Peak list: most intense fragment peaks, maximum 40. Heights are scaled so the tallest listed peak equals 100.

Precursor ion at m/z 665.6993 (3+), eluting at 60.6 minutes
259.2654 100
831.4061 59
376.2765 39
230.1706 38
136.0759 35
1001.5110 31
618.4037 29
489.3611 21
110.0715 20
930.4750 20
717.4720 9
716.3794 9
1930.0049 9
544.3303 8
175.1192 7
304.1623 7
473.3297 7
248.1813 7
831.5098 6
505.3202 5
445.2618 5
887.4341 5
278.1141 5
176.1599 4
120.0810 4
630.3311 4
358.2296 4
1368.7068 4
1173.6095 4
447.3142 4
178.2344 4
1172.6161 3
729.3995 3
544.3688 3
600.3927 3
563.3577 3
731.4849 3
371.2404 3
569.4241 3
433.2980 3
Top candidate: [TMT6plex]-QSVGDDVAYNVELK[TMT6plex]
ID confidence: 0.99
PTMs: a TMT 6/10/11-plex tag on the N-terminus and a TMT 6/10/11-plex tag on K14
Formula: C82[13C]8H145N19[15N]2O29
Share of listed intensity explained: 59%
Bond coverage: 12 of 13
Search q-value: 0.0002
Source protein: DNA ligase (ligA, O31498)
Position in protein: 102-115
Species: Bacillus subtilis
Annotated peaks: y1 +K[TMT6plex] 376.2765 | y2 +L 489.3611 | y3 +E 618.4037 | y4 +V 717.4720 | y5 +N 831.5098 | b1 +[TMT6plex]-Q 358.2296 | b2 +S 445.2618 | b3 +V 544.3303 | b5 +GD 716.3794 | b6 +D 831.4061 | b7 +V 930.4750 | b8 +A 1001.5110 | y3-H2O 600.3927 | int YN 278.1141 | imm Y 136.0759 | tag ion 230.1706

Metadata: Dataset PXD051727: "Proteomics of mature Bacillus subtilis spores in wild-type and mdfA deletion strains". Organism(s): Bacillus subtilis PY79. Sample details: strain: PY79; material: mature spores; extract: high pH reversed-phase peptide fraction; fraction: 2. Digestion enzyme: trypsin. What were the spectra measured on? Orbitrap Fusion.